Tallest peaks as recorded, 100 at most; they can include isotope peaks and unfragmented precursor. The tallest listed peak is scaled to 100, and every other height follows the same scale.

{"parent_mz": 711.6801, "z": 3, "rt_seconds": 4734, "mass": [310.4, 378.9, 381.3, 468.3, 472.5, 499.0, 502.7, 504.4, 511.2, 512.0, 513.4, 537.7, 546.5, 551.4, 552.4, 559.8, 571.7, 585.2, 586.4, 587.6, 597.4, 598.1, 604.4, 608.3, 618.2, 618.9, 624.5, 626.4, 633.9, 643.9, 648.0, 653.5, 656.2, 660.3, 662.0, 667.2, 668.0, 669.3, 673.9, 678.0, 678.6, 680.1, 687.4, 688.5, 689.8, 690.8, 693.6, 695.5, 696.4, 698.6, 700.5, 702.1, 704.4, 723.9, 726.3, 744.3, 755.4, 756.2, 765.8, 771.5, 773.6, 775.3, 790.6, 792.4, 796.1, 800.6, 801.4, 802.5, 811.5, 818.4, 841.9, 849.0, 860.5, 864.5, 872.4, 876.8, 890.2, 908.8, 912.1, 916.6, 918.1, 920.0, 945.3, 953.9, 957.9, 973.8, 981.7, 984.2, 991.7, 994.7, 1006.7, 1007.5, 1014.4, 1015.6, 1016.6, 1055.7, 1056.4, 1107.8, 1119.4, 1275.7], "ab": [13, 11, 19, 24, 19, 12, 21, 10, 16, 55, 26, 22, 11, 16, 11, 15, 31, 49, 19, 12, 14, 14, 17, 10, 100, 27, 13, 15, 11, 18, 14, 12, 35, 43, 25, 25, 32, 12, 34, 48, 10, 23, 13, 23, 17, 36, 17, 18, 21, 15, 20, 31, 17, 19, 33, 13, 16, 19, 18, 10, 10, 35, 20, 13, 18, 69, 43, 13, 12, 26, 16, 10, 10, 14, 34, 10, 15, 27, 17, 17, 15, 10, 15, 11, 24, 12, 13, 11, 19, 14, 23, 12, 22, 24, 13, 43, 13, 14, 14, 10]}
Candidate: KLGDVS(+79.97)PTQIDVSQFGSFK
Estimated probability: 95%
PTMs: phosphorylation on S6; Theoretical neutral mass: 2132.0191 Da; Mass error: -0.3 ppm; Stretches of unproven order: K1-G3, D4-V5, S6-I10, D11-V12, S13-Q14, F15-G16, S17-K19
Marked peaks: y3 +SFK 381.3, y5 +FG 585.2, y7 +SQ 800.6, y9 +DV 1014.4, y16^2 918.1, b5 513.4, b14^2 775.3, b13-H3PO4^2 662.0, b13-H2O^2 702.1, b14-H3PO4^2 726.3, b18-H3PO4^2 945.3, b11^2 or b12-H3PO4^2 618.2, y15^2 or b8-H2O 860.5, y5+i 586.4, y7+i 801.4

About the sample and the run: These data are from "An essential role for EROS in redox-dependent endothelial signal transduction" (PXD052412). The sample derives from Homo sapiens. Experimental condition: strain: HUVEC; material: cells. The enzyme used for digestion was trypsin. Tandem mass spectra were obtained on LTQ Orbitrap Elite by means of CID fragmentation. Fragment tolerance: 0.5 m/z.